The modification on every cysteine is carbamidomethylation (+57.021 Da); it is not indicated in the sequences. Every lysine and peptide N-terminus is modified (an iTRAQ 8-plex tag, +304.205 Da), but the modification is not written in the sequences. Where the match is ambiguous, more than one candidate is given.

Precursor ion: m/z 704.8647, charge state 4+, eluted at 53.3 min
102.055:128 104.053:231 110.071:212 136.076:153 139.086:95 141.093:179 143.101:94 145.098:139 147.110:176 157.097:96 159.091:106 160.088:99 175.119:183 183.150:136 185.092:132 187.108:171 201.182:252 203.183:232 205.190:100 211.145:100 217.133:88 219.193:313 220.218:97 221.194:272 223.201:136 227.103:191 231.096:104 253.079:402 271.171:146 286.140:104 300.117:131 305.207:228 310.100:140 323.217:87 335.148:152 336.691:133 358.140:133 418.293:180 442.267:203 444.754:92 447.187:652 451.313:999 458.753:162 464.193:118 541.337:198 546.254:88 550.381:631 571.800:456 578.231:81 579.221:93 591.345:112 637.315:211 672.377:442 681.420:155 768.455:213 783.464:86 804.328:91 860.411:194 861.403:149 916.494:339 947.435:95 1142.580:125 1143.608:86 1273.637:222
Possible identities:
1. HVMPFPEMPSFDVTESMVK - 0.99
Modifications: only the fixed ones
Formula: C113[13C]14H198N28[15N]2O35S3
Precursor error: +3.1 ppm
Cleavages seen: 11 of 18
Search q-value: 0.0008
Order not fixed by the main ion series: P4-F5, P6-E7, P9-D12, V13-E15
Matched peaks:
mz,ion
102.055,imm. E
104.053,imm. M
110.071,imm. H
157.097,internal PS-CO
185.092,internal PS
227.103,internal PE
231.096,internal TE
271.171,b2++
336.691,b3++
358.140,internal PEM
442.267,b1+
447.187,internal ESMV
451.313,y1+
458.753,b5++
541.337,b2+
546.254,internal PSFDV
550.381,y2+
571.800,b7++
637.315,b8++
672.377,b3+
681.420,y3+
768.455,y4+
860.411,b12++
916.494,b5+
1142.580,b7+
1273.637,b8+

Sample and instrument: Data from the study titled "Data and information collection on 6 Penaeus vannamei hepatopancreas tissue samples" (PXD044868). The sample was sourced from Penaeus vannamei. Recorded for this sample: material: hepatopancreas; treatment: white spot syndrome virus infection; time: 12 h post infection. The protein sample was treated with trypsin for digestion. Run on Q Exactive HF.